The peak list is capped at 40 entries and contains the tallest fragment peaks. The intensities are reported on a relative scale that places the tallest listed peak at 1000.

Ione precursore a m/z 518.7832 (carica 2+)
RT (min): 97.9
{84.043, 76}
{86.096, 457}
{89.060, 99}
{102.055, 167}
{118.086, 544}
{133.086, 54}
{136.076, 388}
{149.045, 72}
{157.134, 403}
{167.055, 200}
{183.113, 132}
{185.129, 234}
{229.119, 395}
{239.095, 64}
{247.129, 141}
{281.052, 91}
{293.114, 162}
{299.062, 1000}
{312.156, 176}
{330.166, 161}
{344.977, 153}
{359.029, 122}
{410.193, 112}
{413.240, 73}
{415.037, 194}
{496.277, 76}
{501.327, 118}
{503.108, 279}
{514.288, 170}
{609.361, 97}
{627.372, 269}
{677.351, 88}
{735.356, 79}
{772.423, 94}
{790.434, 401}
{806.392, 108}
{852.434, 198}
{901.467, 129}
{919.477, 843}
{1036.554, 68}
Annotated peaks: {"118.09": "y1+ +V", "247.13": "y2+ +E", "410.19": "y3+ +Y", "852.43": "y7+", "185.13": "b2+ +AI", "413.24": "b4+ +LD", "514.29": "b5+ +T", "627.37": "b6+ +L", "790.43": "b7+ +Y", "919.48": "b8+ +E", "229.12": "y2-H2O+", "496.28": "b5-H2O+", "609.36": "b6-H2O+", "772.42": "b7-H2O+", "901.47": "b8-H2O+", "157.13": "a2+", "1036.55": "parent+", "293.11": "internal YE", "312.16": "internal LDT-H2O", "330.17": "internal LDT", "86.10": "imm. L/I", "102.06": "imm. E", "136.08": "imm. Y"}
ID: AILDTLYEV 99%
Elemental formula: C48H77N9O16
Calculated mass: 1035.5488 Da
Mass error: +2.9 ppm
Share of listed intensity explained: 66%
Protein: Pleckstrin homology domain-containing family A member 8 (PLEKHA8, Q96JA3)
Location: 502-510
Protein's organism: Homo sapiens
Measured neutral mass: 1035.552 Da
Stretches of unproven order: A1-I2, L3-D4

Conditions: Sample from Homo sapiens. The samples were not digested with a protease. The instrument in this experiment was Orbitrap Fusion.